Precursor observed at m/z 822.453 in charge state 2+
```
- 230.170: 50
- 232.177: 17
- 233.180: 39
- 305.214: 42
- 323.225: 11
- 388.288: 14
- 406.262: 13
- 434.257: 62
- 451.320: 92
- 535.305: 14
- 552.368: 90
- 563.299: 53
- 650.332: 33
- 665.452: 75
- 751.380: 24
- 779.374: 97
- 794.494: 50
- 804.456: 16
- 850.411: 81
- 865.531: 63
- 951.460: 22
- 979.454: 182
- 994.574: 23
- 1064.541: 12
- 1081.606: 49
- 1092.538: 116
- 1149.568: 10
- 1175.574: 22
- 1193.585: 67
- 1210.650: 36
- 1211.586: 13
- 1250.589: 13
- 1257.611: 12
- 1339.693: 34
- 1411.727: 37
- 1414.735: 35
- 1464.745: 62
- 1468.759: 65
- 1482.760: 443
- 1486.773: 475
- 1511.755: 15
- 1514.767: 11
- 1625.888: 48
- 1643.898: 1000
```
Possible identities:
1) (+304.21)-EESEAELTK(+304.21) - confident
Mods: a TMTpro tag on the N-terminus and a TMTpro tag on K9
Chemical formula: C58[13C]14H120N12[15N]4O26
Theoretical neutral mass: 1642.8911 Da
Bonds covered: 8 of 8
Protein: Protein piccolo (Pclo, Q9JKS6)
Location: 2270-2278
Labelled peaks: whole tag = 305.214, a1 = 406.262, b1 = 434.257, y1 = 451.320, a2 = 535.305, y2 = 552.368, b2 = 563.299, b3 = 650.332, y3 = 665.452, a4 = 751.380, b4 = 779.374, y4 = 794.494, b5 = 850.411, y5 = 865.531, a6 = 951.460, b6 = 979.454, y6 = 994.574, a7 = 1064.541, y7 = 1081.606, b7 = 1092.538, b8-H2O = 1175.574, b8 = 1193.585, y8 = 1210.650, precursor = 1643.898

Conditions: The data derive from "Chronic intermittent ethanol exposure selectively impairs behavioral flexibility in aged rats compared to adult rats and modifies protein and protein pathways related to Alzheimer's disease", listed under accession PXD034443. Organism: Rattus norvegicus. Digestion: trypsin. The instrument was Q Exactive HF.